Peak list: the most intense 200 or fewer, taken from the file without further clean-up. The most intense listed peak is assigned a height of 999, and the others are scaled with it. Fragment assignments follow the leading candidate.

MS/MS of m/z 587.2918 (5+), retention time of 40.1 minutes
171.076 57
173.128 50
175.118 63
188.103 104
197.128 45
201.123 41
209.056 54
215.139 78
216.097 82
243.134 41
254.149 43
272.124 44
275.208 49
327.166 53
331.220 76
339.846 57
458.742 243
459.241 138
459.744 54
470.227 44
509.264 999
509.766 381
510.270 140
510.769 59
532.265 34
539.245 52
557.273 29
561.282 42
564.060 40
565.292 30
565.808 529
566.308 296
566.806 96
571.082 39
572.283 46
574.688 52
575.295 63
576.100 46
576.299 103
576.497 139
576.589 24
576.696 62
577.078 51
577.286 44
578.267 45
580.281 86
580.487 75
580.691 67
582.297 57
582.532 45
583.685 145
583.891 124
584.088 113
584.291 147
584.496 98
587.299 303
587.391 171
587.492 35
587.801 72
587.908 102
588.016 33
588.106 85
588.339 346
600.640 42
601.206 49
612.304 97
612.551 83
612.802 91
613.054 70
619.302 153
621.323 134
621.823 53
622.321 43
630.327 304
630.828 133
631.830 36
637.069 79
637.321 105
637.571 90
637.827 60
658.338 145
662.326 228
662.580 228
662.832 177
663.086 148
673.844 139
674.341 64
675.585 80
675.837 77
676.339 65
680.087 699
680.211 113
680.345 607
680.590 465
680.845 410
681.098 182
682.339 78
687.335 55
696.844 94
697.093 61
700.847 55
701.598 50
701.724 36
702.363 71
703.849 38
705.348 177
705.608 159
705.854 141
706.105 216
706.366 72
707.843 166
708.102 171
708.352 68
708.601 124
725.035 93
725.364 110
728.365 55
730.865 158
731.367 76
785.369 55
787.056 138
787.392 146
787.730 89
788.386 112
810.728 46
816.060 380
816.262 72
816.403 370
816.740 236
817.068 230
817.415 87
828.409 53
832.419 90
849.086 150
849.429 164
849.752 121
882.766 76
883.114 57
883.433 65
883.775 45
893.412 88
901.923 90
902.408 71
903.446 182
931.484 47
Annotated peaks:
y1 +R 175.118
y2 +R 331.220
y7 2+ 458.742
y8 2+ +T 509.264
y8 3+ 339.846
y9 2+ +I 565.808
y10 2+ +E 630.327
y11 2+ +S 673.844
y12 2+ +G 702.363
y13 2+ +G 730.865
y18 3+ 682.339
y19 3+ +K 725.035
y20 3+ +W 787.056
y21 3+ +S 816.060
y22 3+ +V 849.086
y23 3+ +T 882.766
b2 +NT 216.097
b17 2+ 901.923
y10-H2O 2+ 621.323
b5-NH3 470.227
b15-NH3 2+ 785.369
b16-H2O 2+ 828.409
b17-NH3 2+ 893.412
a2 188.103
p-H2O 5+ 583.685
p-NH3 5+ 583.891
y7 2+ M+1 459.241
y7 2+ M+2 459.744
y8 2+ M+1 509.766
y8 2+ M+2 510.270
y8 2+ M+3 510.769
y9 2+ M+1 566.308
y9 2+ M+2 566.806
p-NH3 5+ M+1 584.088
p-NH3 5+ M+2 584.291
p-NH3 5+ M+3 584.496
y10-H2O 2+ M+1 621.823
y10-H2O 2+ M+2 622.321
y10 2+ M+1 630.828
y11 2+ M+1 674.341
y19 3+ M+1 725.364
y13 2+ M+1 731.367
y20 3+ M+1 787.392
y20 3+ M+2 787.730
Matches: {"NTATVSWKRPTDDGGSEITGYHVERR": 0.99}
Molecular formula: C124H194N40O43; Mass error: +0.1 ppm; Intensity explained: 37%; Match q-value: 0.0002; Precursor neutral mass: 2931.423 Da; Stretches of unproven order: N1-T2, R9-D13, G20-E24

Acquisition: The material is from Mus musculus. Experimental condition: material: tibialis anterior muscle (pooled); extract: diGly (K-ε-GG) ubiquitin remnant peptide enrichment. Proteolysis: trypsin. For these measurements the instrument was Orbitrap Fusion Lumos and fragmentation was done by HCD.